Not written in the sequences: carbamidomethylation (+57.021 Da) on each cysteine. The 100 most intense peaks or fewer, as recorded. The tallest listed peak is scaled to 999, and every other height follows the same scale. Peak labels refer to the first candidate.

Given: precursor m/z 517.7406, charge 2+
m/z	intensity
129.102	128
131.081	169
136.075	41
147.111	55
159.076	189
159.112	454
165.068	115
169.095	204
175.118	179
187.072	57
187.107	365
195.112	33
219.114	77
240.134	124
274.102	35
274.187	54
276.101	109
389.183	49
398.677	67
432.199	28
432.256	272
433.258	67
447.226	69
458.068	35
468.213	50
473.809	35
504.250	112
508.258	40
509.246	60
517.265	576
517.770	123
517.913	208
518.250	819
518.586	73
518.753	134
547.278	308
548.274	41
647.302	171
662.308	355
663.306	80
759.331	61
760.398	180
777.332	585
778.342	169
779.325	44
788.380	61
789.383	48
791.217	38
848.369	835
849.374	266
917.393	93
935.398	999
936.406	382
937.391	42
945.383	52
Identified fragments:
y9+: 935.398
y8+: 848.369
y7+: 777.332
a2+: 159.112
y9+ isotope: 936.406
b2+: 187.107
y6+: 662.308
y5+: 547.278
y4+: 432.256
y8+ isotope: 849.374
b2-H2O+: 169.095
SA internal: 159.076
y1+: 175.118
y7+ isotope: 778.342
SA-CO internal: 131.081
b3-H2O+: 240.134
y9-H2O+: 917.393
y6+ isotope: 663.306
y4+ isotope: 433.258
y7-H2O+: 759.331
AD internal: 187.072
y2+: 274.187
SAD internal: 274.102
Plausible peptides:
- VSADDDGTVR (prob. 0.99)
Precursor mass error: -0.9 ppm; Intensity explained: 63%; Cleavages seen: 8 of 9

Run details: Sample: Caenorhabditis elegans. The sample: material: embryos; treatment: heat stress (26 °C); extract: GFP-Trap immunoprecipitation. enzyme=trypsin. These are HCD spectra acquired on Orbitrap Exploris 480.